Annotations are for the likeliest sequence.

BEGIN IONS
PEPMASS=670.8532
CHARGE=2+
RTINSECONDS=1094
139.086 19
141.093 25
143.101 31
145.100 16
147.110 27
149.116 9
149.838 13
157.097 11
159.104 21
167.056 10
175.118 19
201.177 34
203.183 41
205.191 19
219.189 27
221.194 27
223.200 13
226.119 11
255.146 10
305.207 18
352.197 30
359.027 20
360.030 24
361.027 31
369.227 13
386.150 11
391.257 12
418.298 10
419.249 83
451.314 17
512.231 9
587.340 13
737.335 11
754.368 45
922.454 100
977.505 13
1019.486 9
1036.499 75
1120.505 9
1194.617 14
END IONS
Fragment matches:
| m/z | ion |
|---|---|
| 175.12 | y1 |
| 369.23 | y3 |
| 754.37 | y6 |
| 922.45 | y8 |
| 419.25 | b1 |
| 587.34 | b3 |
| 255.15 | y2-NH3 |
| 352.20 | y3-NH3 |
| 512.23 | y4-NH3 |
| 737.34 | y6-NH3 |
| 391.26 | a1 |
| 386.15 | internal PQC[+57.0215] |
Proposed peptides:
* [+304.2054]-NPAPQC[+57.0215]PPR - 95%
Elemental formula: C50[13C]7H93N18[15N]O16S | Calculated monoisotopic mass: 1339.6974 Da | Precursor mass error: -4.1 ppm | Bonds covered: 4 of 8 | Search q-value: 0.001 | Measured neutral mass: 1339.692 Da | Stretches of unproven order: P2-A3, P4-C6

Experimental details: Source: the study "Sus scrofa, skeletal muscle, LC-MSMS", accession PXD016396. Derived from Sus scrofa domesticus. The sample: run type: fraction series; strain: Duroc x Landrace x Large White crossbred; material: longissimus dorsi skeletal muscle; multiplexed diets: control (1.31% lysine), lysine deficiency (0.83% lysine), lysine rescue, pooled reference; fraction: 12. The peptides result from digestion with trypsin. Fragment spectra were generated by HCD and measured on Orbitrap Fusion.